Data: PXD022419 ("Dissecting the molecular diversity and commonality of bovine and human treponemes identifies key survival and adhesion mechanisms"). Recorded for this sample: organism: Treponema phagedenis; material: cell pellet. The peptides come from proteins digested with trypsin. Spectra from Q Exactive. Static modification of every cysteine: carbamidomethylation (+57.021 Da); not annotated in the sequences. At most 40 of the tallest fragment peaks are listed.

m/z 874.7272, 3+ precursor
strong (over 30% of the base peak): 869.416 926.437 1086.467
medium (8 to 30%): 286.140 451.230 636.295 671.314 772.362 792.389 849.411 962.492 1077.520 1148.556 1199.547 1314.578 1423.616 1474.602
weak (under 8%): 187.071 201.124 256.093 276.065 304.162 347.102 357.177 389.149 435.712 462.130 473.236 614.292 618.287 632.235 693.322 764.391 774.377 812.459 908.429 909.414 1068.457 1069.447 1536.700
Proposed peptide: KSEGAYGVGLDACDICGPTGYFER - secure, 99%
Molecular formula: C112H168N30O39S2
Precursor mass error: +2.7 ppm
Intensity explained: 98%
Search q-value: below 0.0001
Labelled peaks: 187.071 EG internal, 276.065 CD internal, 286.140 GLD internal, 304.162 y2, 347.102 DAC internal, 357.177 GLDA internal, 389.149 CDI internal, 451.230 y3, 462.130 DACD internal, 473.236 b5, 614.292 y4, 618.287 b6-H2O, 636.295 b6, 671.314 y5, 693.322 b7, 764.391 a8, 772.362 y6, 774.377 b8-H2O, 792.389 b8, 849.411 b9, 869.416 y7, 908.429 y8-H2O, 909.414 y8-NH3, 926.437 y8, 962.492 b10, 1068.457 y9-H2O, 1069.447 y9-NH3, 1077.520 b11, 1086.467 y9, 1148.556 b12, 1199.547 y10, 1314.578 y11, 1423.616 b14, 1474.602 y12, 1536.700 b15